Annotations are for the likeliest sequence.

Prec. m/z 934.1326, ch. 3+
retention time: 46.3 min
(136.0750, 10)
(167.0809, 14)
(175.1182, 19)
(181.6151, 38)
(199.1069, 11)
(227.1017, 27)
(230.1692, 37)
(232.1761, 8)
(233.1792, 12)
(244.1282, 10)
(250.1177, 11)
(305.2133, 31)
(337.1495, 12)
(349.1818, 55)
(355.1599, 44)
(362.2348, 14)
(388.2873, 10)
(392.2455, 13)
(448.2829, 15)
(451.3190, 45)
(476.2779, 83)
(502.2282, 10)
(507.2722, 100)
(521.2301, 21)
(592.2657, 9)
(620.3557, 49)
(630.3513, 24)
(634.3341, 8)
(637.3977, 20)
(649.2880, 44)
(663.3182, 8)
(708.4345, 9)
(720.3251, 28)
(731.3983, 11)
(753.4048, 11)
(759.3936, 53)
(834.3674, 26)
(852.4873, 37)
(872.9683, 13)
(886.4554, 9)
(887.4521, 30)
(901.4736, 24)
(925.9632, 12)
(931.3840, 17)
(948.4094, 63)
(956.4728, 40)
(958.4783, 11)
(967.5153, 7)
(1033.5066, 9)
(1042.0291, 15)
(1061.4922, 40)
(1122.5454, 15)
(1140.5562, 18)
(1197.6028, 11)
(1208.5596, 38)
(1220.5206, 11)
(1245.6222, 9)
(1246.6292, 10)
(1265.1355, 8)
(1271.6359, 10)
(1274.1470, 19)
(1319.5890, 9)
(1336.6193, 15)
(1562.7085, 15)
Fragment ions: y1 = 451.3190, y2 = 637.3977, y3 = 708.4345, y5 = 852.4873, y6 = 967.5153, y8 = 1197.6028, y10++ = 872.9683, b1 = 392.2455, b2 = 507.2722, b3 = 620.3557, y14-H3PO4++ = 1042.0291, b7-H3PO4 = 958.4783, b9-H3PO4++ = 753.4048, b12-H3PO4++ = 925.9632, b15-H3PO4++ = 1033.5066, p-H3PO4+++ = 901.4736, tag ion = 305.2133
Putative peptide: [+304.2071]-SDLPGS[+79.9663]DK[+304.2071]DTEDGSAWK[+304.2071]
Confidence: confident
Chemical formula: C99[13C]21H190N23[15N]6O44P | Calculated monoisotopic mass: 2799.3786 Da | Precursor error: -0.9 ppm | Intensity explained: 29% | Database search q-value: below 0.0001 | Taxon: Homo sapiens | Neutral mass: 2799.376 Da | Order not shown by the fragments: P4-D7, K8-D9, T10-E11, G13-S14

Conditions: Biological source: Homo sapiens. The sample: strain: RPE1; material: cells; tmt mix: wild type and Cdh1 mutant, barasertib and untreated. Enzymatic digestion was performed using trypsin. The instrument in this experiment was Orbitrap Eclipse; ions were fragmented by HCD.